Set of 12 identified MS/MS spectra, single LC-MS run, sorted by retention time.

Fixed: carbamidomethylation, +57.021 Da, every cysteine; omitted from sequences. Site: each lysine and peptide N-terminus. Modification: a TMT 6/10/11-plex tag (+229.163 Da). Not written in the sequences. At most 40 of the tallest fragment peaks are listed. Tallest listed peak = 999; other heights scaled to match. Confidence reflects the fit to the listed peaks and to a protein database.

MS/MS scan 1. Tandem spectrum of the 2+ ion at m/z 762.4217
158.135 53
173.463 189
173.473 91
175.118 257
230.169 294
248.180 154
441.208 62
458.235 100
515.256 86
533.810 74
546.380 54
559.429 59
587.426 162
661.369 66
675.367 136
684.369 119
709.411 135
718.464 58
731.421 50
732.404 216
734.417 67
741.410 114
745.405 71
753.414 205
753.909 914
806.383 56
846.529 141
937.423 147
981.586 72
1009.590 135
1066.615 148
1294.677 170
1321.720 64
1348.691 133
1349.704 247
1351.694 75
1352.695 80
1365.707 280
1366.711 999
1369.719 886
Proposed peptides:
1. KMQYGPGER	99%
Modifications: only the fixed ones | Formula: C61[13C]8H112N16[15N]2O18S | Monoisotopic mass: 1522.8332 Da | Intensity explained: 41% | Backbone bonds with an ion: 6 of 8 | Residues whose order the peaks leave open: P6-E8
Matched peaks:
m/z 175.12: y1
m/z 458.24: y4
m/z 515.26: y5
m/z 806.38: y7
m/z 937.42: y8
m/z 587.43: b1
m/z 718.46: b2
m/z 846.53: b3
m/z 1009.59: b4
m/z 1066.62: b5
m/z 533.81: b5++
m/z 675.37: b8++
m/z 441.21: y4-NH3
m/z 559.43: a1
m/z 753.41: precursor-H2O++
m/z 753.91: precursor-NH3++
m/z 230.17: whole tag

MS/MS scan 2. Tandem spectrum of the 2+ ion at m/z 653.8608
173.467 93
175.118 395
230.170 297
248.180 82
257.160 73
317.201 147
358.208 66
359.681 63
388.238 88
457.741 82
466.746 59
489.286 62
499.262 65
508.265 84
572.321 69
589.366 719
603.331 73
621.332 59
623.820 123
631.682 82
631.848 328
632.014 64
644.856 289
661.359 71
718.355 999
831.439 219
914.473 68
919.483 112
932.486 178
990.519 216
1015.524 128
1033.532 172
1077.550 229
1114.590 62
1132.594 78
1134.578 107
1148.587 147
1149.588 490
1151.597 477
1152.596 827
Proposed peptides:
1. SATNDLTTVR	99%
Modifications: only the fixed ones | Formula: C51[13C]4H96N15[15N]O20 | Monoisotopic mass: 1305.7091 Da | Intensity explained: 55% | Backbone bonds with an ion: 9 of 9 | Residues whose order the peaks leave open: none
Matched peaks:
m/z 175.12: y1
m/z 589.37: y5
m/z 919.48: y8
m/z 990.52: y9
m/z 317.20: b1
m/z 388.24: b2
m/z 489.29: b3
m/z 603.33: b4
m/z 718.36: b5
m/z 831.44: b6
m/z 932.49: b7
m/z 1033.53: b8
m/z 1132.59: b9
m/z 257.16: y2-NH3
m/z 358.21: y3-NH3
m/z 914.47: b7-H2O
m/z 1015.52: b8-H2O
m/z 1114.59: b9-H2O
m/z 644.86: precursor-H2O++
m/z 230.17: whole tag

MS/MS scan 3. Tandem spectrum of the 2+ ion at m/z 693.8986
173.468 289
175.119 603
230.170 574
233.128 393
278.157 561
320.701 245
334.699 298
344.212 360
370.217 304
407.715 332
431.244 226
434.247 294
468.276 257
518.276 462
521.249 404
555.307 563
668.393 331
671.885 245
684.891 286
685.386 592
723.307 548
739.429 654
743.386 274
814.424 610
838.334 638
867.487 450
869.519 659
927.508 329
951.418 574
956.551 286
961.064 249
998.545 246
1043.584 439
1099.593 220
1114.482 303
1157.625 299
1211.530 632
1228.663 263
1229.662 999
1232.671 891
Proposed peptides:
1. NSSPQALATLR	99%
Modifications: only the fixed ones | Formula: C56[13C]4H104N17[15N]O19 | Monoisotopic mass: 1385.7830 Da | Intensity explained: 36% | Backbone bonds with an ion: 9 of 10 | Residues whose order the peaks leave open: P4-Q5
Matched peaks:
m/z 175.12: y1
m/z 869.52: y8
m/z 956.55: y9
m/z 1043.58: y10
m/z 344.21: b1
m/z 431.24: b2
m/z 518.28: b3
m/z 743.39: b5
m/z 814.42: b6
m/z 927.51: b7
m/z 998.55: b8
m/z 1099.59: b9
m/z 684.89: precursor-H2O++
m/z 685.39: precursor-NH3++
m/z 230.17: whole tag
Likely co-fragmented peptide: THSLAQPYLDSDMQSR [z=3] - b2 468.28, y4 521.25, b3 555.31, b4 668.39, y6 723.31, b5 739.43, y7 838.33, b6 867.49, y8 951.42, y9 1114.48, y10 1211.53

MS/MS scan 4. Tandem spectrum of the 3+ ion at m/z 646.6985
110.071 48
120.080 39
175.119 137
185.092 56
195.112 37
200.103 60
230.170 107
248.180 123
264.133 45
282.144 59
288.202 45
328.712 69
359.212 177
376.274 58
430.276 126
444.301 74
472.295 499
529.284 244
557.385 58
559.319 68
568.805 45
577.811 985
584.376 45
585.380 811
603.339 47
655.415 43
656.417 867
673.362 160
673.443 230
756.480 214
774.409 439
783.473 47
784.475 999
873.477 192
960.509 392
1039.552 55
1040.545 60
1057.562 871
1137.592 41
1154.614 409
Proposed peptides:
1. EIIAQPPSVTNEAAIR	99%
Modifications: only the fixed ones | Formula: C82[13C]4H145N22[15N]O27 | Monoisotopic mass: 1937.0785 Da | Intensity explained: 92% | Backbone bonds with an ion: 14 of 15 | Residues whose order the peaks leave open: none
Matched peaks:
m/z 175.12: y1
m/z 288.20: y2
m/z 430.28: y4
m/z 559.32: y5
m/z 673.36: y6
m/z 774.41: y7
m/z 873.48: y8
m/z 960.51: y9
m/z 1057.56: y10
m/z 529.28: y10++
m/z 1154.61: y11
m/z 577.81: y11++
m/z 359.21: b1
m/z 472.30: b2
m/z 585.38: b3
m/z 656.42: b4
m/z 784.48: b5
m/z 1039.55: y10-H2O
m/z 1040.55: y10-NH3
m/z 1137.59: y11-NH3
m/z 568.81: y11-H2O++
m/z 444.30: a2
m/z 557.39: a3
m/z 756.48: a5
m/z 185.09: int. PS
m/z 195.11: int. PP
m/z 200.10: int. AQ
m/z 264.13: int. PPS-H2O
m/z 282.14: int. PPS
m/z 230.17: whole tag

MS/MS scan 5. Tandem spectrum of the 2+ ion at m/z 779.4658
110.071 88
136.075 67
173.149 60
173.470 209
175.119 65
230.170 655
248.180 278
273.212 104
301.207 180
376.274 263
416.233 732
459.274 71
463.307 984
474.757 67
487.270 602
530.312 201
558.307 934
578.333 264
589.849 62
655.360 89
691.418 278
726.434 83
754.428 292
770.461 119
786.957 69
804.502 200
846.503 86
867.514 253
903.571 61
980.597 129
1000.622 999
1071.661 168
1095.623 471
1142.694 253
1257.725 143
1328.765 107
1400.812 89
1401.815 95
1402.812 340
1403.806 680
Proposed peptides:
1. ADAAPVILDSK	99%
Modifications: only the fixed ones | Formula: C64[13C]8H122N14[15N]2O21 | Monoisotopic mass: 1556.9180 Da | Intensity explained: 78% | Backbone bonds with an ion: 10 of 10 | Residues whose order the peaks leave open: none
Matched peaks:
m/z 376.27: y1
m/z 463.31: y2
m/z 578.33: y3
m/z 691.42: y4
m/z 804.50: y5
m/z 903.57: y6
m/z 1000.62: y7
m/z 1071.66: y8
m/z 1142.69: y9
m/z 1257.73: y10
m/z 301.21: b1
m/z 416.23: b2
m/z 487.27: b3
m/z 558.31: b4
m/z 655.36: b5
m/z 754.43: b6
m/z 867.51: b7
m/z 980.60: b8
m/z 1095.62: b9
m/z 273.21: a1
m/z 459.27: a3
m/z 530.31: a4
m/z 726.43: a6
m/z 770.46: precursor-H2O++
m/z 230.17: whole tag

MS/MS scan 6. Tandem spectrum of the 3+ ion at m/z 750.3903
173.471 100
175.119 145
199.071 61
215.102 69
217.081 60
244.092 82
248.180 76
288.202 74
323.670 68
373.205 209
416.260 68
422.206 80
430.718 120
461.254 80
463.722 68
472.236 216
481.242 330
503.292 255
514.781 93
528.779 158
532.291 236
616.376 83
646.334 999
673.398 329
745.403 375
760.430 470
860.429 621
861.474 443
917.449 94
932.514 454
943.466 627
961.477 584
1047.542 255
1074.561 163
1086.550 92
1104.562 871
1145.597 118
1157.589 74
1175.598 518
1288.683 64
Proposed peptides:
1. GSSANVDTLAGDATSGISQIR	99%
Modifications: only the fixed ones | Formula: C89[13C]4H158N27[15N]O36 | Monoisotopic mass: 2248.1498 Da | Intensity explained: 84% | Backbone bonds with an ion: 18 of 20 | Residues whose order the peaks leave open: G1-S3
Matched peaks:
m/z 175.12: y1
m/z 288.20: y2
m/z 416.26: y3
m/z 503.29: y4
m/z 616.38: y5
m/z 673.40: y6
m/z 760.43: y7
m/z 861.47: y8
m/z 932.51: y9
m/z 1047.54: y10
m/z 1104.56: y11
m/z 1175.60: y12
m/z 1288.68: y13
m/z 461.25: b3
m/z 532.29: b4
m/z 646.33: b5
m/z 745.40: b6
m/z 860.43: b7
m/z 961.48: b8
m/z 1074.56: b9
m/z 1145.60: b10
m/z 1086.55: y11-H2O
m/z 1157.59: y12-H2O
m/z 943.47: b8-H2O
m/z 199.07: int. DT-H2O
m/z 215.10: int. VD
m/z 217.08: int. DT
m/z 244.09: int. AGD

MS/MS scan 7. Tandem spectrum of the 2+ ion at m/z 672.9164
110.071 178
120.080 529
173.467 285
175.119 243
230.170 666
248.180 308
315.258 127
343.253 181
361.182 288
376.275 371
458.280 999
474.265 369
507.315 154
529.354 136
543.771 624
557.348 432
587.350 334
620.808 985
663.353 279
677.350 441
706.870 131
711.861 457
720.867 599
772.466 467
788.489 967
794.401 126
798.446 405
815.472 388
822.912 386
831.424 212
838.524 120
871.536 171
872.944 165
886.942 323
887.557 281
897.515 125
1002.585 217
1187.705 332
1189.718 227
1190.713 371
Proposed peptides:
1. IDVPALMK	99%
Modifications: only the fixed ones | Formula: C56[13C]8H111N11[15N]2O15S | Monoisotopic mass: 1343.8252 Da | Intensity explained: 32% | Backbone bonds with an ion: 5 of 7 | Residues whose order the peaks leave open: P4-L6
Matched peaks:
m/z 376.28: y1
m/z 507.32: y2
m/z 788.49: y5
m/z 887.56: y6
m/z 1002.59: y7
m/z 343.25: b1
m/z 458.28: b2
m/z 557.35: b3
m/z 838.52: b6
m/z 315.26: a1
m/z 529.35: a3
m/z 230.17: whole tag

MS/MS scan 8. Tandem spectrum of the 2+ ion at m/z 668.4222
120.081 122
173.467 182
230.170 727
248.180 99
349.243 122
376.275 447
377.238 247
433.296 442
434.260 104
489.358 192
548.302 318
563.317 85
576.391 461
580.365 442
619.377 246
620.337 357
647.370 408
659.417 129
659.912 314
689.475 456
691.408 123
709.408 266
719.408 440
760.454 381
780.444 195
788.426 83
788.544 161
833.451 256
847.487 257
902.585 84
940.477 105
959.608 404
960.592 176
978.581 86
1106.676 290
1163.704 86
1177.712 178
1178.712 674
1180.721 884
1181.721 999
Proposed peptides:
1. FGNVLSLK	99%
Modifications: only the fixed ones | Formula: C57[13C]8H108N12[15N]2O15 | Monoisotopic mass: 1334.8328 Da | Intensity explained: 46% | Backbone bonds with an ion: 7 of 7 | Residues whose order the peaks leave open: none
Matched peaks:
m/z 376.28: y1
m/z 489.36: y2
m/z 576.39: y3
m/z 689.48: y4
m/z 788.54: y5
m/z 902.59: y6
m/z 959.61: y7
m/z 377.24: b1
m/z 434.26: b2
m/z 548.30: b3
m/z 647.37: b4
m/z 760.45: b5
m/z 847.49: b6
m/z 349.24: a1
m/z 619.38: a4
m/z 659.42: precursor-H2O++
m/z 659.91: precursor-NH3++
m/z 120.08: Imm-F
m/z 230.17: whole tag

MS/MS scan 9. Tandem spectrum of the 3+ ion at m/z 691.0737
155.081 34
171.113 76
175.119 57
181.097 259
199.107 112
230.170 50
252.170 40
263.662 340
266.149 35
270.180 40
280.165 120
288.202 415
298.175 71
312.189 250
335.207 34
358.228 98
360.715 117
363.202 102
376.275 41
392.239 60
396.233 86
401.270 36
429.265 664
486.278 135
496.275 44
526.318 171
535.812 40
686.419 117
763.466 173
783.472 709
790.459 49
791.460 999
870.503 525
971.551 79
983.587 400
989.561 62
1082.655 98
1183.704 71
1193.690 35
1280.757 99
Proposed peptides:
1. QAPPPAPTVLSPGLIDLR	99%
Modifications: only the fixed ones | Formula: C92[13C]4H160N23[15N]O26 | Monoisotopic mass: 2070.2040 Da | Intensity explained: 83% | Backbone bonds with an ion: 12 of 17 | Residues whose order the peaks leave open: P4-A6, G13-D16
Matched peaks:
m/z 175.12: y1
m/z 288.20: y2
m/z 686.42: y6
m/z 783.47: y7
m/z 392.24: y7++
m/z 870.50: y8
m/z 983.59: y9
m/z 1082.66: y10
m/z 1183.70: y11
m/z 1280.76: y12
m/z 358.23: b1
m/z 429.27: b2
m/z 526.32: b3
m/z 791.46: b6
m/z 989.56: b8
m/z 971.55: b8-H2O
m/z 401.27: a2
m/z 763.47: a6
m/z 155.08: int. PG
m/z 171.11: int. GL
m/z 181.10: int. PT-H2O
m/z 199.11: int. PT
m/z 266.15: int. APP
m/z 280.17: int. PTV-H2O
m/z 298.18: int. PTV
m/z 363.20: int. APPP
m/z 496.28: int. PGLID
m/z 230.17: whole tag

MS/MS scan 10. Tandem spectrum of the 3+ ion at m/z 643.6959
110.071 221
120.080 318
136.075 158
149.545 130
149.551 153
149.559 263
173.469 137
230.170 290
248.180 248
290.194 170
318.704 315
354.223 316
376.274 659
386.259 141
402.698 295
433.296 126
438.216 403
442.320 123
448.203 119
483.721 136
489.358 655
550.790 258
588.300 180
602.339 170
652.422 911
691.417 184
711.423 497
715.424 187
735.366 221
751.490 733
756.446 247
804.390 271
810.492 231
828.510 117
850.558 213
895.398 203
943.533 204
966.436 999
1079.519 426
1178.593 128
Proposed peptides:
1. CPTFCALVVYIK	99%
Modifications: only the fixed ones | Formula: C84[13C]8H147N17[15N]2O21S2 | Monoisotopic mass: 1928.0669 Da | Intensity explained: 52% | Backbone bonds with an ion: 9 of 11 | Residues whose order the peaks leave open: C1-T3
Matched peaks:
m/z 376.27: y1
m/z 489.36: y2
m/z 652.42: y3
m/z 751.49: y4
m/z 850.56: y5
m/z 588.30: b3
m/z 735.37: b4
m/z 895.40: b5
m/z 966.44: b6
m/z 1079.52: b7
m/z 1178.59: b8
m/z 120.08: Imm-F
m/z 136.08: Imm-Y
m/z 230.17: whole tag

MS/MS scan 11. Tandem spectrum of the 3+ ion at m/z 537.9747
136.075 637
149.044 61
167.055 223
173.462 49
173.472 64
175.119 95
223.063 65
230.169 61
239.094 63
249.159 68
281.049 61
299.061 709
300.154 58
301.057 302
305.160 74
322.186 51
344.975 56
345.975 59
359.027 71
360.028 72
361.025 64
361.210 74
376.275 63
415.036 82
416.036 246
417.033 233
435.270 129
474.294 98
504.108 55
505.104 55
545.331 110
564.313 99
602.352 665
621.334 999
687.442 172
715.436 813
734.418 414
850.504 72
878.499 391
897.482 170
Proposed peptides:
1. MIAGLYLGEIFR	99%
Modifications: only the fixed ones | Formula: C73[13C]4H123N16[15N]O18S | Monoisotopic mass: 1610.9057 Da | Intensity explained: 66% | Backbone bonds with an ion: 11 of 11 | Residues whose order the peaks leave open: none
Matched peaks:
m/z 175.12: y1
m/z 322.19: y2
m/z 435.27: y3
m/z 564.31: y4
m/z 621.33: y5
m/z 734.42: y6
m/z 897.48: y7
m/z 361.21: b1
m/z 474.29: b2
m/z 545.33: b3
m/z 602.35: b4
m/z 715.44: b5
m/z 878.50: b6
m/z 305.16: y2-NH3
m/z 687.44: a5
m/z 850.50: a6
m/z 300.15: int. LGE
m/z 136.08: Imm-Y
m/z 230.17: whole tag

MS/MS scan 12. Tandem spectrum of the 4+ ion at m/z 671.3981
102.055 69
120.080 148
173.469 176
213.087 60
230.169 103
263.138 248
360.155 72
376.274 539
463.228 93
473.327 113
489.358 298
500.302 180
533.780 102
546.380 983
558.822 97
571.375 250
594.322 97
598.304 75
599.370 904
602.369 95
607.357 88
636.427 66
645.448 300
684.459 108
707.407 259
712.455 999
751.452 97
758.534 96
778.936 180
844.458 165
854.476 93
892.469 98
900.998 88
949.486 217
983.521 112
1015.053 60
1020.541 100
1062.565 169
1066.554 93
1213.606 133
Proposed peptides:
1. GVGGVIPPNATLIFETELVGIK	90%
Modifications: only the fixed ones | Formula: C119[13C]8H210N26[15N]2O34 | Monoisotopic mass: 2681.5773 Da | Intensity explained: 62% | Backbone bonds with an ion: 8 of 21 | Residues whose order the peaks leave open: G1-G4, P7-E17
Matched peaks:
m/z 376.27: y1
m/z 489.36: y2
m/z 546.38: y3
m/z 645.45: y4
m/z 758.53: y5
m/z 500.30: b4
m/z 599.37: b5
m/z 712.46: b6
m/z 571.38: a5
m/z 684.46: a6
m/z 594.32: int. PPNATL
m/z 102.06: Imm-E
m/z 120.08: Imm-F
m/z 230.17: whole tag

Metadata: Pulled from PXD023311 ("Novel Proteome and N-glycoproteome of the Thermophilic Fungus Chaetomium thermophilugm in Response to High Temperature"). The sample derives from Thermochaetoides thermophila. Sample details: strain: CGMCC 3.17990; material: mycelium; medium: CCM medium; time: 3 days growth; temperature: 30, 50 and 55 °C mixed in one TMT set; fraction: 16. The sample was digested using trypsin. Instrument: Q Exactive Plus; fragmentation: HCD.